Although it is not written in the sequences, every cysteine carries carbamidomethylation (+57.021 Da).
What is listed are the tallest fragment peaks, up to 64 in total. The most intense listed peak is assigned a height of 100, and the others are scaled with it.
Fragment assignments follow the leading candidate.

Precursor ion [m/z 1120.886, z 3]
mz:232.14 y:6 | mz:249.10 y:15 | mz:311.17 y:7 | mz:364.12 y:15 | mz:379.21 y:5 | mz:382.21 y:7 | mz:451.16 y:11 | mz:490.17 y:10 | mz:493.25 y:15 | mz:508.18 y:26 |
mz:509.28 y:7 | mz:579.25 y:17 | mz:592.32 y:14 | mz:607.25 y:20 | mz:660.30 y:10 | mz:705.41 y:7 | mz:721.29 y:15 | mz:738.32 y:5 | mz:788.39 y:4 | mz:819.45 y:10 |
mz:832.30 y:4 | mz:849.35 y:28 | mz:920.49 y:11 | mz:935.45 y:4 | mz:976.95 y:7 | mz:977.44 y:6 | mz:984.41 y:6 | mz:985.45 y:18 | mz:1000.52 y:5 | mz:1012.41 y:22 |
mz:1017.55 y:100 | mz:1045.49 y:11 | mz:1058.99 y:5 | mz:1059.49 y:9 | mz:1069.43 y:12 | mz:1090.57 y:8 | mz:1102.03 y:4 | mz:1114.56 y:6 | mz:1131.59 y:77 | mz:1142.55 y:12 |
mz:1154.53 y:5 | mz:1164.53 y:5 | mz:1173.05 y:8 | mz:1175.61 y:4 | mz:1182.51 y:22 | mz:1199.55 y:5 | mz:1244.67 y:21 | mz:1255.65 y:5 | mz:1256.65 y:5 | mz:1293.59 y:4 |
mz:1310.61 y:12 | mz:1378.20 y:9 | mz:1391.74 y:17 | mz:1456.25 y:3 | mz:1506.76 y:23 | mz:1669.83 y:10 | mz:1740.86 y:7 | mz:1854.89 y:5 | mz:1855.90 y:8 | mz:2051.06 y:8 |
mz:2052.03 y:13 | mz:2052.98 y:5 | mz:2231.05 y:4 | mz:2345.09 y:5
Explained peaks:
y2 232.14
b2 249.10
internal PVN 311.17
b3 364.12
y3 379.21
internal PVNA 382.21
b4 451.16
b5-H2O 490.17
y4 493.25
b5 508.18
y9^2+ 509.28
a6 579.25
y5 592.32
b6 607.25
internal PVNAYD 660.30
y6 705.41
b7 721.29
y7 819.45
b8 849.35
y8 920.49
b18-NH3^2+ 976.95
a9 984.41
b18^2+ 985.45
y9-NH3 1000.52
b9 1012.41
y9 1017.55
b19^2+ 1058.99
b19^2+ isotope 1059.49
b10 1069.43
y10-NH3 1114.56
y10 1131.59
a11 1154.53
b11 1182.51
y11 1244.67
y22^2+ 1256.65
b12-NH3 1293.59
b12 1310.61
y12 1391.74
y14 1669.83
y15 1740.86
b17 1854.89
b17 isotope 1855.90
Likeliest peptide: [-17.0265]-QHDSGVNQYGLKPVNAYDFINPTNLVNFGR
Probability correct: 99%
Molecular formula: C151H222N42O46
Theoretical neutral mass: 3359.6323 Da
Explained intensity: 81%
Bond coverage: 25 of 29
Neutral mass: 3359.636 Da
Order not shown by the fragments: Q1-H2, P13-N15, G29-R30

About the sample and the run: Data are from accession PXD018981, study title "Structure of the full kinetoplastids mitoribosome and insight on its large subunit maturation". The study's record names Leishmania tarentolae and Trypanosoma cruzi cruzi. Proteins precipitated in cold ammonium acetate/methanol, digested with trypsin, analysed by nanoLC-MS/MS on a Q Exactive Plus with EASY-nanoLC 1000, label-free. Protease: trypsin.